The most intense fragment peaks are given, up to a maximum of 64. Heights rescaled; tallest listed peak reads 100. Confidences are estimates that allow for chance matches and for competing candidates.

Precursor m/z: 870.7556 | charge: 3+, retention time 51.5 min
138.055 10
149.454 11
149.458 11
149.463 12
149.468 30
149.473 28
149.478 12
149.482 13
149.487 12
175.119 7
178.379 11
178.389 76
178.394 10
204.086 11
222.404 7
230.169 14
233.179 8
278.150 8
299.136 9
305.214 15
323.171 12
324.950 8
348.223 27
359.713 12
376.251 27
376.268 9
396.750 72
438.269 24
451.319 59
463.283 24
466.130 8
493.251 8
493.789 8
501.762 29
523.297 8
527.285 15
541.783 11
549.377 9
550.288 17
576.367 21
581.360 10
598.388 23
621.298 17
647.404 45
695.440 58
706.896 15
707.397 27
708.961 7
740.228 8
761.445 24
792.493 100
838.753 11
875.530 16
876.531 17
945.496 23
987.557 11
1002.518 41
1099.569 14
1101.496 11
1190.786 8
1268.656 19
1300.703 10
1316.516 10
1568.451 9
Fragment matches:
451.319	y1 +K[TMTpro]
598.388	y2 +F
695.440	y3 +P
348.223	y3++
792.493	y4 +P
396.750	y4++
376.251	b1 +[TMTpro]-A
463.283	b2 +S
576.367	b3 +I
647.404	b4 +A
761.445	b5 +N
581.360	y2-NH3
875.530	y5-H3PO4
438.269	y5-H3PO4++
706.896	y11-H3PO4++
945.496	b7-H3PO4
1002.518	b8-H3PO4
1099.569	b9-H3PO4
323.171	internal GPPA
305.214	whole tag
876.531	y5-H3PO4 isotope
Shortlist: {"[TMTpro]-ASIANS[Phospho]DGPPAGSQT[Phospho]PPFK[TMTpro]": "95%", "[TMTpro]-ASIANS[Phospho]DGPPAGS[Phospho]QTPPFK[TMTpro]": "5%"}
Modified residues: a TMTpro tag on the N-terminus, phosphorylation on S6, phosphorylation on T15 and a TMTpro tag on K19; Theoretical neutral mass: 2609.2425 Da; Error: +0.9 ppm; Explained intensity: 53%; Backbone bonds with an ion: 9 of 18; Protein's organism: Mus musculus; Precursor neutral mass: 2609.245 Da

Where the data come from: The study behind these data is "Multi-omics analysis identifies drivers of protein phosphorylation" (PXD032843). Species: Mus musculus. Recorded for this sample: strain: Collaborative Cross strains (mixed in multiplex); material: kidney; treatment: fasted 6 hours; extract: Fe-NTA phosphopeptide enrichment; multiplexed samples: male and female mice of 58 Collaborative Cross strains plus pooled reference. Protease used: Lys-C. Method used for fragmentation: HCD.